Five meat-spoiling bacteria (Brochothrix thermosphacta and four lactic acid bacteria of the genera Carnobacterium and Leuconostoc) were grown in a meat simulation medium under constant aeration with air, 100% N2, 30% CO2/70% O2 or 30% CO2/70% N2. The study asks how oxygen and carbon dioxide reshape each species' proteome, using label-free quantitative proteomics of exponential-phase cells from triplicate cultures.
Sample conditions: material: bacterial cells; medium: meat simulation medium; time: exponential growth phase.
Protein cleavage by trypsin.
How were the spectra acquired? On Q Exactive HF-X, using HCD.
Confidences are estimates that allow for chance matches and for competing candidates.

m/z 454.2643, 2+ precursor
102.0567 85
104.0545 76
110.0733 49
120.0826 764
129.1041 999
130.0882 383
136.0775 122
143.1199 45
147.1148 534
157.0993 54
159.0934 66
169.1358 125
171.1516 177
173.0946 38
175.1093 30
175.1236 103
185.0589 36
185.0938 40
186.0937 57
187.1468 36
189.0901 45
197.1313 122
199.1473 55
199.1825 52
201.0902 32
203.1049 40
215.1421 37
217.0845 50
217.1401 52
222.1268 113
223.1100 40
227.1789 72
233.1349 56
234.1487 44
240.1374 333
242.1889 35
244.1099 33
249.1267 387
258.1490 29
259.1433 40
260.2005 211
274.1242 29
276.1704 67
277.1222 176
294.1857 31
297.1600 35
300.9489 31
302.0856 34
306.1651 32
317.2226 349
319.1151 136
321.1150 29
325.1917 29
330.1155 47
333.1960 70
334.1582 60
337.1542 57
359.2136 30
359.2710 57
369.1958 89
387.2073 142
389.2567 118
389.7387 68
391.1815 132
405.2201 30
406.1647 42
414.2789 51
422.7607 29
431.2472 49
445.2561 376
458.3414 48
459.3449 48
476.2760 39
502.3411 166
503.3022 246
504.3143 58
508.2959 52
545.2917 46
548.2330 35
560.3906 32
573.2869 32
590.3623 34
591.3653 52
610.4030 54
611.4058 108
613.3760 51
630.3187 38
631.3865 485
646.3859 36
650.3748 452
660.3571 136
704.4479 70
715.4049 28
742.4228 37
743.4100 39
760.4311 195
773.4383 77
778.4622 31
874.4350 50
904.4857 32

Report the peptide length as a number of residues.
Its length is 7 residues.

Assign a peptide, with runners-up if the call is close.
EKFWGLK
Estimated confidence: 90%

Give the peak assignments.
[(102.0567, "a1"), (120.0826, "imm F"), (129.1041, "y1-18"), (130.0882, "y1-17"), (147.1148, "y1"), (159.0934, "imm W"), (240.1374, "b2-18"), (242.1889, "y2-18"), (258.1490, "b2"), (260.2005, "y2"), (317.2226, "y3"), (387.2073, "b3-18"), (389.7387, "y6^2+"), (391.1815, "internal FWG"), (405.2201, "b3"), (445.2561, "precursor-18^2+"), (503.3022, "y4"), (573.2869, "b4-18"), (630.3187, "b5-18"), (650.3748, "y5"), (778.4622, "y6")]